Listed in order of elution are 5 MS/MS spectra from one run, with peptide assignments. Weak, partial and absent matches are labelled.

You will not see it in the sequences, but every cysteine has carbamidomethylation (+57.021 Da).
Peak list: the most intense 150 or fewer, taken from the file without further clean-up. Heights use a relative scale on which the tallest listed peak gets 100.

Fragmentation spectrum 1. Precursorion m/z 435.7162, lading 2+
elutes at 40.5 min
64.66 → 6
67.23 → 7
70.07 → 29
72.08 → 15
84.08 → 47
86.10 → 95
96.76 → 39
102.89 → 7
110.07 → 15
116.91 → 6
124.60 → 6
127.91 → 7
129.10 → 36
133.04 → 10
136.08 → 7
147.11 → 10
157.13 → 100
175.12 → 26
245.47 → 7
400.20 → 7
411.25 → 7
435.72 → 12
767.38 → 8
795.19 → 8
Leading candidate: unknown

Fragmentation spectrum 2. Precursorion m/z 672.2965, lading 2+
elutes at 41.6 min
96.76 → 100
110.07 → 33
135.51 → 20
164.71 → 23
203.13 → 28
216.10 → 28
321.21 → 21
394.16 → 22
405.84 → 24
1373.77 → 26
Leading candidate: none found

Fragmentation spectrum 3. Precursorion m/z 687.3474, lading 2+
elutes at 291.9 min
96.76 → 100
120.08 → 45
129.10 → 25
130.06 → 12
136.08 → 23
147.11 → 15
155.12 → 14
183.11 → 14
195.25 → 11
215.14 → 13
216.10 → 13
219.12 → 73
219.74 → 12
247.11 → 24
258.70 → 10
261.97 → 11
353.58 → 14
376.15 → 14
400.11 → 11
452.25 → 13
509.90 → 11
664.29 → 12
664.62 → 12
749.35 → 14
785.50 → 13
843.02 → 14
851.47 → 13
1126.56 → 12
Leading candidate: not identified

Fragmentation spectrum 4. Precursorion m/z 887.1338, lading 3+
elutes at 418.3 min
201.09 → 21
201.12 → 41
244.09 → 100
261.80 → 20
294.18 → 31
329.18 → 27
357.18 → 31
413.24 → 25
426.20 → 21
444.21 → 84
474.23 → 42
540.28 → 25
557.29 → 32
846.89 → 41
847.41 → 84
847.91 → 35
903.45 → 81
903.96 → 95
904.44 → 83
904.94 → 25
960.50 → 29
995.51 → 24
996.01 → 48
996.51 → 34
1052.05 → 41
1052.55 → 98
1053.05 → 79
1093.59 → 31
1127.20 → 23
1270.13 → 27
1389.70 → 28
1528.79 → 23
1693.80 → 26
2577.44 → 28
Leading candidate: none found

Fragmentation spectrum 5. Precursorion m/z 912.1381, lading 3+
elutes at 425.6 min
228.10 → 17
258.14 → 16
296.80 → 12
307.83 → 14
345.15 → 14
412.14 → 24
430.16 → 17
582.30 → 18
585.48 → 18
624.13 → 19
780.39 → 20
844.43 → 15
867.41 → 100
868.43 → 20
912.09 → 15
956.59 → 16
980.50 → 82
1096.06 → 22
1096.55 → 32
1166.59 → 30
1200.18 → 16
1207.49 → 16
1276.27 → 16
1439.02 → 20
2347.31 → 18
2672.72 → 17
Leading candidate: SLNGVEVLGDTLEQLWISYNNIEK, probability 0.60
Peak annotations:
258.14  y2-18
582.30  b6-18
780.39  y6
867.41  y7
980.50  y8
1166.59  y9

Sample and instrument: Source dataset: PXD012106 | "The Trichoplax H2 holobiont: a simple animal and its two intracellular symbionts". Biological source: Trichoplax sp. H2. Proteins were digested with trypsin. Spectra were acquired by HCD fragmentation; the instrument was Q Exactive.